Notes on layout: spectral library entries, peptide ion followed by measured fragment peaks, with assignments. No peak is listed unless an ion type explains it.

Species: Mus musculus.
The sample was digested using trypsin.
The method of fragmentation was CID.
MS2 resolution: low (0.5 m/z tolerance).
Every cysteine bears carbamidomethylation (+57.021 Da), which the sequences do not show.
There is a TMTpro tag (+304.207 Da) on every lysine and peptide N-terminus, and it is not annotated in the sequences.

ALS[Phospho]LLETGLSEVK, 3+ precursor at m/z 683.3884
1282.66 : 57 b9,
1011.51 : 127 b6,
882.57 : 60 b5,
799.71 : 1000 b12++,
790.46 : 86 b12-H2O++,
767.55 : 40 y4 iso1,
766.42 : 175 y4,
749.74 : 82 b11++,
741.09 : 630 b11-H2O++,
671.27 : 94 b4-H3PO4,
661.38 : 119 y3-H2O,
656.39 : 40 b3,
641.95 : 458 b9++,
633.06 : 48 b9-H2O++,
585.50 : 562 b8++,
576.57 : 587 b8-H2O++,
557.05 : 100 b7++,
551.37 : 133 y2 iso1,
550.36 : 821 y2,
519.56 : 50 y7++,
451.35 : 916 y1
Certainty: near certain